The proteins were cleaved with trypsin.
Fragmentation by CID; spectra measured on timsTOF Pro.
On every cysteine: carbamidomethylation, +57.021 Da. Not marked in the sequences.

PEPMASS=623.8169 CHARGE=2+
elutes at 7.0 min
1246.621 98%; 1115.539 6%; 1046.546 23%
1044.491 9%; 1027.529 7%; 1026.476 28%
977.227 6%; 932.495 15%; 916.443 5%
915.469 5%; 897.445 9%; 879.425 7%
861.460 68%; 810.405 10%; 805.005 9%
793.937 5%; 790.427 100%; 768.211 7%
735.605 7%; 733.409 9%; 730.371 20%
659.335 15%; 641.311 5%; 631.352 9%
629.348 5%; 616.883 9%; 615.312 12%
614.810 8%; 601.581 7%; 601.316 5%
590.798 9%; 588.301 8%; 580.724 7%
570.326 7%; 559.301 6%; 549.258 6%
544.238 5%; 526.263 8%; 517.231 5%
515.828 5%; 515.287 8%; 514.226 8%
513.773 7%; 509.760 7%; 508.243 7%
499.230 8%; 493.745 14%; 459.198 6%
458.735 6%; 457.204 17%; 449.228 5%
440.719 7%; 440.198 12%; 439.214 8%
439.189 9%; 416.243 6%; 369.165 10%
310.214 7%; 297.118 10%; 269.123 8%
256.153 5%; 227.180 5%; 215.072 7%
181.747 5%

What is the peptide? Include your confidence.
- EAGGAAGSKVSEAL (very high)

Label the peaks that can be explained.
b4-H2O+ = 297.118, b6-H2O+ = 439.189, b11-H2O++ = 449.228, b6+ = 457.204, b7+ = 514.226, b13-H2O++ = 549.258, y13++ = 559.301, parent-H2O++ = 614.810, parent-NH3++ = 615.312, y6-NH3+ = 629.348, y7+ = 733.409, y8+ = 790.427, b10-H2O+ = 810.405, y9+ = 861.460, b11-H2O+ = 897.445, b11+ = 915.469, y10+ = 932.495, b12-H2O+ = 1026.476, b12+ = 1044.491, y12+ = 1046.546, b13+ = 1115.539, parent+ = 1246.621

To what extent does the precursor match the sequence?
The mass error is -0.7 ppm, as the calculated m/z is 623.8173.